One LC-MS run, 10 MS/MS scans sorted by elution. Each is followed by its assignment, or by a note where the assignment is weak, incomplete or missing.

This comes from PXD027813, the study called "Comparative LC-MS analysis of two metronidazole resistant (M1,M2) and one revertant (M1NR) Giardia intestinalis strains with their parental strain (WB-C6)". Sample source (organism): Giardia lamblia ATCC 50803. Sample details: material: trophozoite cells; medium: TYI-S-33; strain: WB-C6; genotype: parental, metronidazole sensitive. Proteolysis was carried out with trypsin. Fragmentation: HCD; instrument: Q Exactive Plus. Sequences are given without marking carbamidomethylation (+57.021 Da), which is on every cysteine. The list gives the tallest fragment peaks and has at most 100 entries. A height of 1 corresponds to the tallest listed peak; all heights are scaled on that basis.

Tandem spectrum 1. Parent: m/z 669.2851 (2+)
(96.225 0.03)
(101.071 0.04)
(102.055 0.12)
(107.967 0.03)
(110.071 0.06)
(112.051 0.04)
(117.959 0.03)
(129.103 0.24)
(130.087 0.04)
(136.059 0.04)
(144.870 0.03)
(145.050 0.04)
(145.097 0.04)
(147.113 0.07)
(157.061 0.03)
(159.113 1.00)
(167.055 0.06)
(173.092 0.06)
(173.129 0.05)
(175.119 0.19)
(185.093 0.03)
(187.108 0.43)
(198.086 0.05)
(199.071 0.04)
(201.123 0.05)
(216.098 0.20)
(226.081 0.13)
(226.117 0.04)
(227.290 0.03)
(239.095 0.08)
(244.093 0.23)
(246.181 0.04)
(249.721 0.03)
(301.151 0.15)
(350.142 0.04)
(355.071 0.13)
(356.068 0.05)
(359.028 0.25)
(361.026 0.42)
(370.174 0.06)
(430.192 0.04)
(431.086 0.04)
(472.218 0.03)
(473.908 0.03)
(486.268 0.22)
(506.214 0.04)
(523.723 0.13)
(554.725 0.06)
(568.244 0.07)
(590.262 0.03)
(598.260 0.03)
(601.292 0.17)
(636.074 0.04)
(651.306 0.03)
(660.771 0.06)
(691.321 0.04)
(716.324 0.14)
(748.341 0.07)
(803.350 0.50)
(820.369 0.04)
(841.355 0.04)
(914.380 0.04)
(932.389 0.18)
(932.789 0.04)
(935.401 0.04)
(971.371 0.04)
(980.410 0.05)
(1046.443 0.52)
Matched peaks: none made
What it could be: unassigned

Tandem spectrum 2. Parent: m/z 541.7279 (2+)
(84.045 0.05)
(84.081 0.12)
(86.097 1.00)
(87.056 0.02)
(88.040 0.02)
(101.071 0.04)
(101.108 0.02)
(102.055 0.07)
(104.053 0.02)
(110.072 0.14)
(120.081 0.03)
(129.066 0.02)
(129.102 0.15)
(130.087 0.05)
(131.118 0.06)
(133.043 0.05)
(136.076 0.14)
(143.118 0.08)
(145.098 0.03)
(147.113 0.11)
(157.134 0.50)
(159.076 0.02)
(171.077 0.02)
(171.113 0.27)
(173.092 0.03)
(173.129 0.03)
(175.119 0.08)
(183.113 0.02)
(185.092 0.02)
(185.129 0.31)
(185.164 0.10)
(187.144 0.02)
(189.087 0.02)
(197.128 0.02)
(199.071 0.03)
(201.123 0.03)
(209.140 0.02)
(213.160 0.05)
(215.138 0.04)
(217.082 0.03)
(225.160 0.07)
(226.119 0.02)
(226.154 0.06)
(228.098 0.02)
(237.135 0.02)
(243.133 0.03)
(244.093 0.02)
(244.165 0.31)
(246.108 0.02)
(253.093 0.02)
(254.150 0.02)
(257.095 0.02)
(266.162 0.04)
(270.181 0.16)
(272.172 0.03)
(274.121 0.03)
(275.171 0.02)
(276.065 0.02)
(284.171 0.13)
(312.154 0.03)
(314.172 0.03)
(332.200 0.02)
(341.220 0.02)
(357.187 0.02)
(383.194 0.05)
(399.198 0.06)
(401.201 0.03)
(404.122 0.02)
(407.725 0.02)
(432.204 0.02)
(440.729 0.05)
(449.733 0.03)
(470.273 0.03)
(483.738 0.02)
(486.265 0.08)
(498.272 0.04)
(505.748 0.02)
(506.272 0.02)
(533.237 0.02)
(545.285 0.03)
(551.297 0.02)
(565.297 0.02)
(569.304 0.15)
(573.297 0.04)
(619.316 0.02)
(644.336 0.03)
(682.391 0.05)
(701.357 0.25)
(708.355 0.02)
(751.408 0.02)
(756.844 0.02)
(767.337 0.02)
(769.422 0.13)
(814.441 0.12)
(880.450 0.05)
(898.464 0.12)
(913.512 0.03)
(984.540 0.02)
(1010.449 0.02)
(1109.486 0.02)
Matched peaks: none made
What it could be: no peptide assigned

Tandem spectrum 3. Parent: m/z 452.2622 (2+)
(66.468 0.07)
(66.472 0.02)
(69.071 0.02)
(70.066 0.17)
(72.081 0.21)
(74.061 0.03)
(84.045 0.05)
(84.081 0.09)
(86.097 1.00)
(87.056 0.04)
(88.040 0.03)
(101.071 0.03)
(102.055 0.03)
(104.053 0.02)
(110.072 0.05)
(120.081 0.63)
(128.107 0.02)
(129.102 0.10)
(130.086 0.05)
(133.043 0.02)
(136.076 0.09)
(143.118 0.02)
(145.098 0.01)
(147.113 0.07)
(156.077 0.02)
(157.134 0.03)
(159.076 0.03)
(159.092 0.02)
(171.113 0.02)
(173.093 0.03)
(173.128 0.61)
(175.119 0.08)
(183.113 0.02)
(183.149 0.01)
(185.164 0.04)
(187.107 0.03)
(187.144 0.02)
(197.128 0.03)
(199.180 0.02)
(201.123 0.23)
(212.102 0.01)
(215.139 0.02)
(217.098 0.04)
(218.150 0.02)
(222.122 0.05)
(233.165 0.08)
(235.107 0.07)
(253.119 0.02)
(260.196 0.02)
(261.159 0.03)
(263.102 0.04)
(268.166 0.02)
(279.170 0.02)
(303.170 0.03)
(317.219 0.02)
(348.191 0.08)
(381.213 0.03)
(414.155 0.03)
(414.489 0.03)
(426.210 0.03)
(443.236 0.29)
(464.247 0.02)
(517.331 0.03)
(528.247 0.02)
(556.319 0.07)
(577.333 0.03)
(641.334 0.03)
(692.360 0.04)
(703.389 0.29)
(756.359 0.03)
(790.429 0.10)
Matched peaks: 147.11 is y(1); 260.20 is y(2); 317.22 is y(3); 517.33 is y(5); 703.39 is y(7); 790.43 is y(8); 201.12 is b(2); 129.10 is y(1)-H2O; 130.09 is y(1)-NH3; 183.11 is b(2)-H2O; 173.13 is a(2); 143.12 is internal LG-CO; 159.08 is internal SA; 171.11 is internal LG; 84.08 is imm K-NH3; 86.10 is imm L/I; 88.04 is imm D
What it could be:
1. ISADSLGLK: 0.75
2. something unlisted: 0.25

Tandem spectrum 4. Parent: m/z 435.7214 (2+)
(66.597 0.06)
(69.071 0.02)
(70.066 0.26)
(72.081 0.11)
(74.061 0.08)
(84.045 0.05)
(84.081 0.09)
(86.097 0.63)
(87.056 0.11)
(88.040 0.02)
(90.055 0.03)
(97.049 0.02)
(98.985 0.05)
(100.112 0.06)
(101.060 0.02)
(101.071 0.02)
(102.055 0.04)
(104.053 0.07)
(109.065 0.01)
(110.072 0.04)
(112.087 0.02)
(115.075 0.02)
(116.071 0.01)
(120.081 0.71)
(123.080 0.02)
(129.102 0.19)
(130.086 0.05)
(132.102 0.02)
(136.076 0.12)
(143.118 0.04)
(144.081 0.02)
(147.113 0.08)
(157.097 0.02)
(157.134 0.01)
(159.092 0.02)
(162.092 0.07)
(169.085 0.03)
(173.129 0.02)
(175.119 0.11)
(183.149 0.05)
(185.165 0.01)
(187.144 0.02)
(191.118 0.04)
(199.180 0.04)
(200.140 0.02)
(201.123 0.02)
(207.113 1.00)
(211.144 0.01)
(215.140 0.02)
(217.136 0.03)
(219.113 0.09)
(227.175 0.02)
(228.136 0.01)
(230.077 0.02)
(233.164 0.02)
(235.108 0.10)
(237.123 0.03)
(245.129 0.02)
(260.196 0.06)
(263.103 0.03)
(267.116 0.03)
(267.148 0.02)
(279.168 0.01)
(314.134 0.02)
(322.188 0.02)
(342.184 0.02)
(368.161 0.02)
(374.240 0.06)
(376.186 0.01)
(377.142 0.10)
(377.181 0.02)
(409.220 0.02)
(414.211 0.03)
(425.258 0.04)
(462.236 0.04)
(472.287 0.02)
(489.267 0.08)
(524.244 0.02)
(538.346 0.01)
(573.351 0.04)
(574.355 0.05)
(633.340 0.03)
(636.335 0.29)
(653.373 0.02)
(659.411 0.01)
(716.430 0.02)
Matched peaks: none made
What it could be: not identified

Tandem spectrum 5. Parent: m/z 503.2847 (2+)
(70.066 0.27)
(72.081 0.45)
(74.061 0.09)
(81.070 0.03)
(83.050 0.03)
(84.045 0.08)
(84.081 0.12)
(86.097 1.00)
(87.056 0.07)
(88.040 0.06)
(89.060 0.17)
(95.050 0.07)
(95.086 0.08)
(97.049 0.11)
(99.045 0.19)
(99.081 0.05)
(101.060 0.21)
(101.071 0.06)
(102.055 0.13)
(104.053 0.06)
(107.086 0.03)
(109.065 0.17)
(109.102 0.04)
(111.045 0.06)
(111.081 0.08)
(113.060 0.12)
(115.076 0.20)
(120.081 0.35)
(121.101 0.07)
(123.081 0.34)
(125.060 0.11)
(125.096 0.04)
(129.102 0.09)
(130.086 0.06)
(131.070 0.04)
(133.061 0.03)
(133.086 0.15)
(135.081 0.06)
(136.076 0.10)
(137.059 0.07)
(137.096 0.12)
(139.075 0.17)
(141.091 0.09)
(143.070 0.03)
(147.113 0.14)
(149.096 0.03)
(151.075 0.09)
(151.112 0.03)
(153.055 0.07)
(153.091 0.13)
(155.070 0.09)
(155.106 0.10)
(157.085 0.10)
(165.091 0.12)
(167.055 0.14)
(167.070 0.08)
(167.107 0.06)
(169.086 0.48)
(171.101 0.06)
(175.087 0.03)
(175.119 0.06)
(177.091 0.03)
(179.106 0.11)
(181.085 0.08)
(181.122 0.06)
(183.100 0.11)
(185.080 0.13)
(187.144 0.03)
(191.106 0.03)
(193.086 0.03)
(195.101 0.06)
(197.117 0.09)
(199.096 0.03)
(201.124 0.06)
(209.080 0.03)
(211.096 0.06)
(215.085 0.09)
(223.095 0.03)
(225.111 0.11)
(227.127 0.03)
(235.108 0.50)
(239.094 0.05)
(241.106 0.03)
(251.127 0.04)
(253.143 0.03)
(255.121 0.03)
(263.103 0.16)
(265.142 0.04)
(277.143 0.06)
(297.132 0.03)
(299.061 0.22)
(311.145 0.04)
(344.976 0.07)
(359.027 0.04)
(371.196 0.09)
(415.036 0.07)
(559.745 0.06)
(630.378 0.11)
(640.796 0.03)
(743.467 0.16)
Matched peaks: none made
What it could be: unknown

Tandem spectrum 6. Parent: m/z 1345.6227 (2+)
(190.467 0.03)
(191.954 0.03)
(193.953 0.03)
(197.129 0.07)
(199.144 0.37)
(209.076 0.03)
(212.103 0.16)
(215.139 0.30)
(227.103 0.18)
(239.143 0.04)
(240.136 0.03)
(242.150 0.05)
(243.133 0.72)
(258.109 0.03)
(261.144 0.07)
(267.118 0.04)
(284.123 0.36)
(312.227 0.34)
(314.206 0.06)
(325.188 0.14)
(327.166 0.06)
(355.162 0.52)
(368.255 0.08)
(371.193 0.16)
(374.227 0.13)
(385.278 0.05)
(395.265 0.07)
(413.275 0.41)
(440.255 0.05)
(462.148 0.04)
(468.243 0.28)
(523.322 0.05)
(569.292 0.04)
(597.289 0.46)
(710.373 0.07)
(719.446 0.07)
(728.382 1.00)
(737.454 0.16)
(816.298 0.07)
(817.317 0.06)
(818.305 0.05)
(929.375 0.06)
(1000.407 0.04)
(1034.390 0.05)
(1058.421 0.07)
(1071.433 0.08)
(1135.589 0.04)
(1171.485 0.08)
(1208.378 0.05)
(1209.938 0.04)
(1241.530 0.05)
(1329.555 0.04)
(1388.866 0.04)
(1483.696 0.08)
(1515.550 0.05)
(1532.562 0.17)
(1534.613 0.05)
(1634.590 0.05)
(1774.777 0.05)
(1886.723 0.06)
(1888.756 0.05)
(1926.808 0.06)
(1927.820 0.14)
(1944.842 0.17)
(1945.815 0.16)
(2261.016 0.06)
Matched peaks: none made
What it could be: unidentified

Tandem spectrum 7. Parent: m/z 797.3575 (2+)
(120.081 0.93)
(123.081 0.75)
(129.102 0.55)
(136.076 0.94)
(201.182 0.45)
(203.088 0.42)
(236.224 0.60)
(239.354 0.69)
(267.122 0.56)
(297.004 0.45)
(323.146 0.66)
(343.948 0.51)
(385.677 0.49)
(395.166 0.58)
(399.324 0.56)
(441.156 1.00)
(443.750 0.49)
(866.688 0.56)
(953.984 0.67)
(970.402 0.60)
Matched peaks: none made
What it could be: no confident match

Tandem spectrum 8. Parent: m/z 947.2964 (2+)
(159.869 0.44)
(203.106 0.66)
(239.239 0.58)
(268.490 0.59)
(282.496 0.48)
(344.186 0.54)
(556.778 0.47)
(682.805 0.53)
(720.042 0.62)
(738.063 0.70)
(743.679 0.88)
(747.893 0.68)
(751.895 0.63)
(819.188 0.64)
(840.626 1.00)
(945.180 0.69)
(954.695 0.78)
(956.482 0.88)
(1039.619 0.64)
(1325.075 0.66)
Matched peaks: none made
What it could be: unassigned

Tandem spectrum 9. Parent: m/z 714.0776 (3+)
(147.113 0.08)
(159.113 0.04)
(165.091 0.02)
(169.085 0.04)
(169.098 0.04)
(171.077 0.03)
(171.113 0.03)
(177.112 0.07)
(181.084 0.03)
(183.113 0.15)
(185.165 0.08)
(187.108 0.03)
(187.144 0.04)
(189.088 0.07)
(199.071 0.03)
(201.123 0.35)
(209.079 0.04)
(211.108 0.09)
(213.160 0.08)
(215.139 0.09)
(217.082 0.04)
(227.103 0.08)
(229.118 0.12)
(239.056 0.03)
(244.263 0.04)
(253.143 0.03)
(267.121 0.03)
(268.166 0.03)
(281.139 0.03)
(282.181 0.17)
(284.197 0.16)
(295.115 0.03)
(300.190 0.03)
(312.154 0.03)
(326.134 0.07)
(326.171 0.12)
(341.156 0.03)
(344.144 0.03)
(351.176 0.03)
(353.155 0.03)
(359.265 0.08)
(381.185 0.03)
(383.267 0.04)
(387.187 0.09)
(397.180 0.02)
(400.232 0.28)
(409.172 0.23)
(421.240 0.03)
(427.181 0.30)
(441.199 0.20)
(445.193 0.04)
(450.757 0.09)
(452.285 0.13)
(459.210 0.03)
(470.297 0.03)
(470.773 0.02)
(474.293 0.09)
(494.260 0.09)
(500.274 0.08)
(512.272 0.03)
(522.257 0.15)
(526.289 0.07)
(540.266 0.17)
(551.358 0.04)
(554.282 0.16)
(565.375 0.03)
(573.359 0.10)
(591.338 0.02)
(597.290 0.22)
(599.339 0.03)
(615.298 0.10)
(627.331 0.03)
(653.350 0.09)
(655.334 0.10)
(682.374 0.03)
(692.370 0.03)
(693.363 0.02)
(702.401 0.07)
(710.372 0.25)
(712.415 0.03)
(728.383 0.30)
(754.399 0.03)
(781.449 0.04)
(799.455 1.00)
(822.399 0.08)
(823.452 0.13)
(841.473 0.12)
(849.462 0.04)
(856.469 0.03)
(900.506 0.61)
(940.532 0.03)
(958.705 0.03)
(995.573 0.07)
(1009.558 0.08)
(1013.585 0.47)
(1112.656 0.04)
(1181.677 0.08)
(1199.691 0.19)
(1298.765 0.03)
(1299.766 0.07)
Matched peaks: 147.11 is y(1); 359.27 is y(3); 474.29 is y(4); 573.36 is y(5); 702.40 is y(6); 799.46 is y(7); 400.23 is y(7)++; 900.51 is y(8); 450.76 is y(8)++; 1013.59 is y(9); 1112.66 is y(10); 1199.69 is y(11); 1298.77 is y(12); 229.12 is b(2); 344.14 is b(3); 445.19 is b(4); 615.30 is b(6); 728.38 is b(7); 841.47 is b(8); 940.53 is b(9); 781.45 is y(7)-H2O; 995.57 is y(9)-H2O; 1181.68 is y(11)-H2O; 591.34 is y(11)-H2O++; 211.11 is b(2)-H2O; 326.13 is b(3)-H2O; 427.18 is b(4)-H2O; 540.27 is b(5)-H2O; 597.29 is b(6)-H2O; 710.37 is b(7)-H2O; 823.45 is b(8)-H2O; 1009.56 is b(10)-H2O; 201.12 is a(2); 159.11 is internal VS-CO; 169.10 is internal VS-H2O; 171.11 is internal IG; 185.17 is internal IV-CO; 187.11 is internal VS; 187.14 is internal TI-CO; 189.09 is internal DT-CO; 199.07 is internal DT-H2O; 213.16 is internal IV; 215.14 is internal TI; 217.08 is internal DT; 227.10 is internal PE; 282.18 is internal IVS-H2O; 284.20 is internal IGI; 300.19 is internal IVS; 326.17 is internal PEV; 383.27 is internal GIIV; 387.19 is internal DTIG; 441.20 is internal PEVD; 554.28 is internal PEVDL; 653.35 is internal PEVDLV; 1299.77 is y(12) isotope
What it could be:
1. EVDTIGIIVSVLTPEVDLVK selected as M+1: 0.90
Matched intensity: 77%
Order taken from the database: E1-V2, I5-G6, L18-V19

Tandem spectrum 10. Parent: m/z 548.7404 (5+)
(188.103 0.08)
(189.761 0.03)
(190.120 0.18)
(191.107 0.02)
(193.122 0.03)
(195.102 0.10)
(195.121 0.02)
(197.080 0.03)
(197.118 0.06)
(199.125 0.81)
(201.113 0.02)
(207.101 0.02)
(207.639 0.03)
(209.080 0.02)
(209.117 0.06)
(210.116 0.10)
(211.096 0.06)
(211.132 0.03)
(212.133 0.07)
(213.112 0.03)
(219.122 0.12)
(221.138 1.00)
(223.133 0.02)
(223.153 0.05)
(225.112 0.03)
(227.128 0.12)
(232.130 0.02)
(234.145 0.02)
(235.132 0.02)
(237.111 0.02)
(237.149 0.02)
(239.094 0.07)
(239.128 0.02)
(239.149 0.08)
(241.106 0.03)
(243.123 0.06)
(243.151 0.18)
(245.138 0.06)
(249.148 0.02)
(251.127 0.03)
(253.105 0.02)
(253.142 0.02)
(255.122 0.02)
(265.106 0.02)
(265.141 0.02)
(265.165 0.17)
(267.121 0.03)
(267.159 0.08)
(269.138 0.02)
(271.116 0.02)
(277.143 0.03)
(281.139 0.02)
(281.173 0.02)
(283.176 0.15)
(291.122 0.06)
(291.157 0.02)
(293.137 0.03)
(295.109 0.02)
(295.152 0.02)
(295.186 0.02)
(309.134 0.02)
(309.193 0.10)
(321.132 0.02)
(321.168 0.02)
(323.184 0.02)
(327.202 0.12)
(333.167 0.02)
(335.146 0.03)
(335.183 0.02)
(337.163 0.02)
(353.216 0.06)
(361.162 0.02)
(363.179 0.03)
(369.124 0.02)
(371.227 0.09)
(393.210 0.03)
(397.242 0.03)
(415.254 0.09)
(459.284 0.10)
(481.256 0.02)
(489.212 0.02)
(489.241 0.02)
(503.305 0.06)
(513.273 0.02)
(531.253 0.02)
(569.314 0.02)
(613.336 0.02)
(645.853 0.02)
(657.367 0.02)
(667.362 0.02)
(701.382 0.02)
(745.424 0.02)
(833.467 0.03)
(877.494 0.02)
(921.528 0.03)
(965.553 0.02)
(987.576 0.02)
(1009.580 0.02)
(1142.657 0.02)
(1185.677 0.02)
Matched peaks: none made
What it could be: unknown